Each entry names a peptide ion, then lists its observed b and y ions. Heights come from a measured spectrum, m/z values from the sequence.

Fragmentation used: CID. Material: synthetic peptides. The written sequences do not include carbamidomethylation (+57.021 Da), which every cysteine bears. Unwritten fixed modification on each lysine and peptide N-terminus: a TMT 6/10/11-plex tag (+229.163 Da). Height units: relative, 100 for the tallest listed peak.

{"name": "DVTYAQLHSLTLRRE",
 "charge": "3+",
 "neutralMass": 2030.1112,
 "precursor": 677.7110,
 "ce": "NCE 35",
 "ions": {"230.63": [16.7, "y3 2+"],"304.16": [11.1, "y2"],"345.20": [38.9, "b1"],"444.27": [16.7, "b2"],"506.29": [22.2, "y8 2+"],"545.31": [33.3, "b3"],"562.83": [11.1, "y9 2+"],"573.35": [5.6, "y4"],"579.31": [38.9, "b8 2+"],"622.83": [100.0, "b9 2+"],"626.86": [16.7, "y10 2+"],"662.38": [88.9, "y11 2+"],"708.38": [50.0, "b4"],"729.89": [22.2, "b11 2+"],"743.91": [11.1, "y12 2+"],"779.41": [55.6, "b5"],"786.44": [22.2, "b12 2+"],"787.48": [11.1, "y6"],"794.43": [38.9, "y13 2+"],"843.97": [77.8, "y14 2+"],"864.49": [66.7, "b13 2+"],"874.51": [22.2, "y7"],"907.47": [94.5, "b6"],"1011.57": [5.6, "y8"],"1020.56": [77.8, "b7"]}}

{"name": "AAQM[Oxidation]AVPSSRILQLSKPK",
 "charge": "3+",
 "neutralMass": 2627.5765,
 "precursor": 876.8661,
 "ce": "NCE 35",
 "ions": {"473.33": [50.0, "y2"],"906.58": [100.0, "y12 2+"],"991.63": [50.0, "y14 2+"],"1078.63": [50.0, "b16 2+"],"1164.70": [50.0, "y17 2+"]}}

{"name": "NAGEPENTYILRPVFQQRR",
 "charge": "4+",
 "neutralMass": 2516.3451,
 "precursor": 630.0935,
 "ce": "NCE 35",
 "ions": {"230.14": [6.0, "y3 2+"],"294.17": [1.0, "y4 2+"],"331.22": [1.0, "y2"],"344.21": [7.0, "b1"],"367.71": [2.0, "y5 2+"],"400.58": [2.0, "y9 3+"],"415.25": [9.0, "b2"],"438.27": [2.0, "y10 3+"],"459.28": [2.0, "y3"],"465.77": [5.0, "y7 2+"],"472.27": [14.0, "b3"],"492.62": [11.0, "y11 3+"],"526.31": [15.0, "y12 3+"],"543.82": [5.0, "y8 2+"],"564.32": [53.0, "y13 3+"],"587.34": [7.0, "y4"],"600.36": [23.0, "y9 2+"],"601.31": [100.0, "b4"],"639.69": [44.0, "y15 3+"],"656.90": [28.0, "y10 2+"],"682.70": [2.0, "y16 3+"],"698.37": [4.0, "b5"],"701.71": [6.0, "y17 3+"],"725.39": [11.0, "y18 3+"],"734.41": [2.0, "y5"],"738.43": [32.0, "y11 2+"],"781.75": [18.0, "b18 3+"],"788.96": [22.0, "y12 2+"],"794.42": [4.0, "b12 2+"],"827.41": [23.0, "b6"],"833.47": [2.0, "y6"],"842.95": [2.0, "b13 2+"],"845.98": [11.0, "y13 2+"],"892.48": [4.0, "b14 2+"],"910.50": [4.0, "y14 2+"],"930.53": [2.0, "y7"],"941.45": [6.0, "b7"],"959.03": [13.0, "y15 2+"],"966.01": [1.0, "b15 2+"],"1030.04": [1.0, "b16 2+"],"1042.50": [2.0, "b8"],"1052.06": [2.0, "y17 2+"],"1087.58": [2.0, "y18 2+"]}}

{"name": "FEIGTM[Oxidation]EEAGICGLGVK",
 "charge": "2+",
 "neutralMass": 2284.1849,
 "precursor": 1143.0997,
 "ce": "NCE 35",
 "ions": {"376.28": [55.0, "y1"],"377.24": [21.0, "b1"],"475.34": [14.0, "y2"],"506.28": [82.0, "b2"],"532.37": [66.0, "y3"],"619.37": [62.0, "b3"],"645.45": [15.0, "y4"],"676.39": [27.0, "b4"],"702.47": [44.0, "y5"],"777.43": [32.0, "b5"],"833.92": [2.0, "y14 2+"],"862.50": [99.0, "y6"],"890.46": [2.0, "y15 2+"],"924.47": [12.0, "b6"],"954.98": [2.0, "y16 2+"],"975.59": [22.0, "y7"],"1032.61": [100.0, "y8"],"1053.51": [30.0, "b7"],"1103.64": [93.0, "y9"],"1182.56": [34.0, "b8"],"1232.69": [47.0, "y10"],"1253.59": [34.0, "b9"],"1310.61": [20.0, "b10"],"1361.73": [37.0, "y11"],"1423.70": [32.0, "b11"],"1508.77": [9.0, "y12"],"1583.73": [11.0, "b12"],"1609.81": [8.0, "y13"],"1640.75": [7.0, "b13"],"1666.83": [35.0, "y14"],"1753.83": [22.0, "b14"],"1779.92": [16.0, "y15"],"1810.86": [7.0, "b15"],"1908.96": [10.0, "y16"],"1909.92": [25.0, "b16"]}}

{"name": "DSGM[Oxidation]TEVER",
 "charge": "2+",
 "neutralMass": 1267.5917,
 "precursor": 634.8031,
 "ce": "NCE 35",
 "ions": {"345.20": [100.0, "b1"],"403.23": [100.0, "y3"],"866.38": [100.0, "b6"],"1094.49": [100.0, "b8"]}}

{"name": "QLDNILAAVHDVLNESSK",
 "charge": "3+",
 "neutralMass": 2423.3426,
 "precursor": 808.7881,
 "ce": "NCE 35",
 "ions": {"358.23": [3.0, "b1"],"376.28": [15.0, "y1"],"463.31": [32.0, "y2"],"471.31": [3.0, "b2"],"550.34": [42.0, "y3"],"560.81": [4.0, "y8 2+"],"586.34": [13.0, "b3"],"629.34": [35.0, "y9 2+"],"652.88": [31.0, "b10 2+"],"678.87": [13.0, "y10 2+"],"679.38": [35.0, "y4"],"700.38": [11.0, "b4"],"710.39": [100.0, "b11 2+"],"714.39": [13.0, "y11 2+"],"749.91": [21.0, "y12 2+"],"759.93": [61.0, "b12 2+"],"793.43": [63.0, "y5"],"813.47": [15.0, "b5"],"816.47": [13.0, "b13 2+"],"873.49": [28.0, "b14 2+"],"906.51": [66.0, "y6"],"920.01": [15.0, "y15 2+"],"926.55": [13.0, "b6"],"938.01": [38.0, "b15 2+"],"981.53": [8.0, "b16 2+"],"997.59": [17.0, "b7"],"1005.58": [28.0, "y7"],"1025.04": [10.0, "b17 2+"],"1034.07": [3.0, "y17 2+"],"1068.63": [29.0, "b8"],"1120.60": [45.0, "y8"],"1167.69": [52.0, "b9"],"1257.66": [29.0, "y9"],"1304.75": [1.0, "b10"],"1356.73": [5.0, "y10"],"1427.77": [1.0, "y11"],"1518.85": [2.0, "b12"]}}

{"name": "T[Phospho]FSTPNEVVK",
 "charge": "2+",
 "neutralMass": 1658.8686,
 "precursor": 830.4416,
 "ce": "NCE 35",
 "ions": {"376.28": [39.0, "y1"],"411.18": [20.0, "b1"],"457.78": [2.0, "y6 2+"],"475.34": [19.0, "y2"],"558.25": [7.0, "b2"],"574.41": [17.0, "y3"],"645.28": [6.0, "b3"],"703.46": [8.0, "y4"],"746.33": [5.0, "b4"],"817.50": [3.0, "y5"],"914.55": [100.0, "y6"],"957.43": [2.0, "b6"],"1015.60": [31.0, "y7"],"1086.47": [8.0, "b7"],"1102.63": [24.0, "y8"],"1185.54": [9.0, "b8"],"1249.70": [47.0, "y9"],"1284.61": [16.0, "b9"]}}